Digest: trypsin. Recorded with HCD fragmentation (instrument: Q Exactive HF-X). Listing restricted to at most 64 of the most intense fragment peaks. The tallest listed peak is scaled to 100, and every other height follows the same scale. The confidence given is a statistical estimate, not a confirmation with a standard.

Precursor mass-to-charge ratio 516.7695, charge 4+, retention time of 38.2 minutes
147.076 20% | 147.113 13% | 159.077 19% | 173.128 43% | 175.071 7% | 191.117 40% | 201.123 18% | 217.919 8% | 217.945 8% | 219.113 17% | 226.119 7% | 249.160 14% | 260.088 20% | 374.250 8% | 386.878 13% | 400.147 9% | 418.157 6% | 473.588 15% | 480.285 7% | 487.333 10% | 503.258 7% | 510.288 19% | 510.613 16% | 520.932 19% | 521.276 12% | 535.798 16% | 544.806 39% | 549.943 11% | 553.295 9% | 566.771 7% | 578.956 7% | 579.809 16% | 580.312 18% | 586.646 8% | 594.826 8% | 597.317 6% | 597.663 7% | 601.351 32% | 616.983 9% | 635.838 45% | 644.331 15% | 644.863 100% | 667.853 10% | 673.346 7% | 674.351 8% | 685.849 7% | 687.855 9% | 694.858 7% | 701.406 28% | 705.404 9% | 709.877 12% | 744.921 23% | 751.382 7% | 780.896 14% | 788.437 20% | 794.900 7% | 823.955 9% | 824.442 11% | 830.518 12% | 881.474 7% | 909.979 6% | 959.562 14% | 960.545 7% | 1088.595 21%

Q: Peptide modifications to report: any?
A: No, there is none to report.

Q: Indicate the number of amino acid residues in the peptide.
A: 20 amino acid residues.

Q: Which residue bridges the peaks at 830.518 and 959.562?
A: It works out to 129.044, which fits glutamate (E) (residue mass 129.043).

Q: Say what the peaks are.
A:
- y1 +K, 147.11
- y3 +RA, 374.25
- y4 +L, 487.33
- y7 +TNK, 830.52
- y8 +E, 959.56
- y8²⁺, 480.29
- y9 +E, 1088.60
- y9²⁺, 544.81
- y10²⁺ +I, 601.35
- y11²⁺ +S, 644.86
- y12²⁺ +L, 701.41
- y13²⁺ +S, 744.92
- y14²⁺ +S, 788.44
- y15²⁺ +A, 823.96
- y16²⁺ +D, 881.47
- y17²⁺ +G, 909.98
- b2 +AS, 159.08
- b5 +SGD, 418.16
- y2-NH3, 201.12
- y9-H2O²⁺, 535.80
- b5-H2O, 400.15
- internal-SS-CO, 147.08
- internal-SS, 175.07
- internal-SGD, 260.09

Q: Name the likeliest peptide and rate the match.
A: ASSGDASSLSIEETNKLRAK
Match probability: 0.99
Not ruled out: nothing close

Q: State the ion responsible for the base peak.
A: m/z 644.863 represents y11²⁺, namely the last 11 residues (SIEETNKLRAK), charge 2+.